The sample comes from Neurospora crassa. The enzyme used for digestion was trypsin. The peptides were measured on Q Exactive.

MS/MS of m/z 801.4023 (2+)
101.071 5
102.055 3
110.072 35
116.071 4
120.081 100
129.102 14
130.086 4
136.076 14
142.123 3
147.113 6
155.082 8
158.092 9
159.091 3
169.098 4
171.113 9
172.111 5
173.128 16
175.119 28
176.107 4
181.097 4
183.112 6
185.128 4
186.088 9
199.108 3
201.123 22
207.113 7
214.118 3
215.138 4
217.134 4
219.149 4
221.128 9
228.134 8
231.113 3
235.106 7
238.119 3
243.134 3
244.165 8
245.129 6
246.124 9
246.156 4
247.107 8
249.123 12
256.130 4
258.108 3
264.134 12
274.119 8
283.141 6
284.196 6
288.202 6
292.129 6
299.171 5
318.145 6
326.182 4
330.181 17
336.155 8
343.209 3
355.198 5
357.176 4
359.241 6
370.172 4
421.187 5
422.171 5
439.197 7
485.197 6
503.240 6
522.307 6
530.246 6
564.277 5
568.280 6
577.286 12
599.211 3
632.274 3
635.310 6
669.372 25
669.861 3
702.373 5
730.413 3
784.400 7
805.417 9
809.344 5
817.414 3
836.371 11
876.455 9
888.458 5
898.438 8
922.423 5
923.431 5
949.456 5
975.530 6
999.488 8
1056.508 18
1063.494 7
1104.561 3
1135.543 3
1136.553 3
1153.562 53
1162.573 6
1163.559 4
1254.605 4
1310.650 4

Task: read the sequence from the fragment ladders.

For precursor m/z 801.4023 and charge 2+: neutral mass 1600.790 Da.

y series, reading in from the C-terminus, initial value water plus a proton (19.018):
y1 175.119: +156.101 = R
y2 246.156: +71.037 = A
y3 359.241: +113.085 = L/I
y4 522.307: +163.066 = Y
y5 669.372: +147.065 = F
y6 784.400: +115.028 = D
y7 898.438: +114.038 = N
y8 999.488: +101.050 = T
y9 1056.508: +57.020 = G
y10 1153.562: +97.054 = P
y11 1254.605: +101.043 = T
Subtract the last y ion from the whole peptide (MH+): 347.19 = an open gap

Result: {347.19}TPGTNDFYLAR, incomplete where a mass is shown. L is written for L/I.

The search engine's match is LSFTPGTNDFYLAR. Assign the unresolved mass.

347.19 Da is LSF, whose residues add up to 347.185.
Peptide mass: 1600.789 Da (calculated).

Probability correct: 0.99
Interpreted peaks: 175.119 -> y1 | 246.156 -> y2 | 359.241 -> y3 | 522.307 -> y4 | 669.372 -> y5 | 784.400 -> y6 | 898.438 -> y7 | 999.488 -> y8 | 1056.508 -> y9 | 1153.562 -> y10 | 577.286 -> y10²⁺ | 1254.605 -> y11 | 201.123 -> b2 | 158.092 -> y1-NH3 | 1135.543 -> y10-H2O | 568.280 -> y10-H2O²⁺ | 183.112 -> b2-H2O | 330.181 -> b3-H2O | 173.128 -> a2 | 155.082 -> int(PG) | 171.113 -> int(TP-CO) | 181.097 -> int(TP-H2O) | 185.128 -> int(LA) | 199.108 -> int(TP) | 207.113 -> int(SF-CO) | 221.128 -> int(FT-CO) | 231.113 -> int(FT-H2O) | 235.106 -> int(SF) | 238.119 -> int(TPG-H2O) | 249.123 -> int(FT) | 256.130 -> int(TPG) | 318.145 -> int(SFT-H2O) | 336.155 -> int(SFT) | 357.176 -> int(TPGT) | 370.172 -> int(PGTN) | 485.197 -> int(PGTND) | 120.081 -> imm. F | 136.076 -> imm. Y | 1136.553 -> y10-H2O isotope